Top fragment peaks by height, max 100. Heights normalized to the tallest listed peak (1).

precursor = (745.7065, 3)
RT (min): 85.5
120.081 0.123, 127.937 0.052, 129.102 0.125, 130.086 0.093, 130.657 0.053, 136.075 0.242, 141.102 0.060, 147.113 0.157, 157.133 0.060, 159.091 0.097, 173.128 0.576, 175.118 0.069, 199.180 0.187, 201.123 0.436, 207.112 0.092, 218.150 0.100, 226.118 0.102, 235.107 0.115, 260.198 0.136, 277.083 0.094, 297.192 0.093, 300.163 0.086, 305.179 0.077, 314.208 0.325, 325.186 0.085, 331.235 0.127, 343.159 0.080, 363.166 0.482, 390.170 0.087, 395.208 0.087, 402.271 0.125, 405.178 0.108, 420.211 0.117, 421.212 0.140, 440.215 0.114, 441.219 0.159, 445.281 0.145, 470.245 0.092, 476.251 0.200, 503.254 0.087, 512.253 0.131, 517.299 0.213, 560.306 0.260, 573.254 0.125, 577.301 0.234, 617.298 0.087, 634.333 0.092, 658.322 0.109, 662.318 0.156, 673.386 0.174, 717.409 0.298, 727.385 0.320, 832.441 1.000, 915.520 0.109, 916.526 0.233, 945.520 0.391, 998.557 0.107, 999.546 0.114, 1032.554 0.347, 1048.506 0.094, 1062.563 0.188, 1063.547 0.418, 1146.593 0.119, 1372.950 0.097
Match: YAQLWGQQNNSIDSIDAAIK, very strong
Formula: C98H151N27O33
Calculated mass: 2234.0968 Da
Intensity explained: 53%
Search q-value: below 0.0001
Taxon: Pisum sativum
Observed mass: 2234.098 Da
Annotated peaks:
129.102 y1-H2O
130.086 y1-NH3
136.075 immonium Y
147.113 y1
159.091 immonium W
173.128 internal SI-CO
201.123 internal SI
207.112 a2
235.107 b2
260.198 y2
314.208 y3-NH3
331.235 y3
363.166 b3
402.271 y4
476.251 b4
517.299 y5
634.333 a5
662.318 b5
717.409 y7
832.441 y8
945.520 y9
1032.554 y10
1146.593 y11

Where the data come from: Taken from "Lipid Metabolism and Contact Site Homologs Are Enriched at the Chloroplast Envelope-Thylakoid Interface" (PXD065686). The analysed material came from Lathyrus oleraceus. Conditions of this sample: material: chloroplast membrane fraction; extract: sucrose gradient membrane fraction, in-gel tryptic digest. For digestion, trypsin was used. Instrument of acquisition: Orbitrap Eclipse.